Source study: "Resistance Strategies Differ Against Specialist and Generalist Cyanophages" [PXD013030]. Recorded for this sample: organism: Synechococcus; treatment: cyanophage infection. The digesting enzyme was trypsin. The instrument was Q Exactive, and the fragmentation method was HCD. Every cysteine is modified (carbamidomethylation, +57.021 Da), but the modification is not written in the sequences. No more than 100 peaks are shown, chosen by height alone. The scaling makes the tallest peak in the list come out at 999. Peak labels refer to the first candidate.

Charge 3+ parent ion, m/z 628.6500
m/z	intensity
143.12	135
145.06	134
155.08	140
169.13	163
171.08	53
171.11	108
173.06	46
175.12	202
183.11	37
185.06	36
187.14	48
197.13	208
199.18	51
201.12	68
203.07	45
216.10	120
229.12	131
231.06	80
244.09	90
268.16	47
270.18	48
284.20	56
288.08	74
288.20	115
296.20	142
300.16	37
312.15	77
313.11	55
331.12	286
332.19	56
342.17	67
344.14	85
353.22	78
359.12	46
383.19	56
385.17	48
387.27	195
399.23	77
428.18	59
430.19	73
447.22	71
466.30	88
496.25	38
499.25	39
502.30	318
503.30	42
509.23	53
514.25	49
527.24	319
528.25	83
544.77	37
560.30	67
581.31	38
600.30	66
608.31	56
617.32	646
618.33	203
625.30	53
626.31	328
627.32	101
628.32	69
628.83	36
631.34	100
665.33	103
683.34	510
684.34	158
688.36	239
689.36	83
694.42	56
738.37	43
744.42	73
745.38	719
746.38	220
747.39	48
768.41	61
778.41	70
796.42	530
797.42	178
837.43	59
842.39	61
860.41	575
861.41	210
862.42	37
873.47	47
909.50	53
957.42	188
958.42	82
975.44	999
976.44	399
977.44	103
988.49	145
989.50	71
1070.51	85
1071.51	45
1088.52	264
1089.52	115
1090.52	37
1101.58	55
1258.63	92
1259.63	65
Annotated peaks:
175.12 → y1 +R
288.20 → y2 +L
387.27 → y3 +V
502.30 → y4 +D
617.32 → y5 +D
688.36 → y6 +A
745.38 → y7 +G
860.41 → y8 +D
975.44 → y9 +D
1088.52 → y10 +L
544.77 → y10++
1258.63 → y12 +GL
145.06 → b2 +SG
216.10 → b3 +A
331.12 → b4 +D
428.18 → b5 +P
527.24 → b6 +V
626.31 → b7 +V
683.34 → b8 +G
796.42 → b9 +L
909.50 → b10 +L
600.30 → y5-NH3
957.42 → y9-H2O
1070.51 → y10-H2O
768.41 → y15-H2O++
313.11 → b4-H2O
509.23 → b6-H2O
608.31 → b7-H2O
665.33 → b8-H2O
778.41 → b9-H2O
499.25 → a6
143.12 → int GL-CO
169.13 → int PV-CO
171.11 → int GL
173.06 → int DG
197.13 → int PV
201.12 → int LD-CO
203.07 → int DD-CO
229.12 → int LD
231.06 → int DD
244.09 → int GAD
270.18 → int VGL
284.20 → int GLL
288.08 → int DDG
296.20 → int PVV
312.15 → int DPV
344.14 → int LDD
353.22 → int PVVG
359.12 → int DDGA
383.19 → int ADPV
399.23 → int GLLD
466.30 → int PVVGL
503.30 → y4 isotope
528.25 → b6 isotope
618.33 → y5 isotope
627.32 → b7 isotope
628.32 → b7 2nd isotope
684.34 → b8 isotope
689.36 → y6 isotope
746.38 → y7 isotope
747.39 → y7 2nd isotope
797.42 → b9 isotope
861.41 → y8 isotope
862.42 → y8 2nd isotope
958.42 → y9-H2O isotope
976.44 → y9 isotope
977.44 → y9 2nd isotope
1071.51 → y10-H2O isotope
1089.52 → y10 isotope
1090.52 → y10 2nd isotope
1259.63 → y12 isotope
Best match: SGADPVVGLLDDGADDVLR
Chance of being right: 0.99
Modified residues: none
Mass error: +0.5 ppm
Stretches of unproven order: S1-G2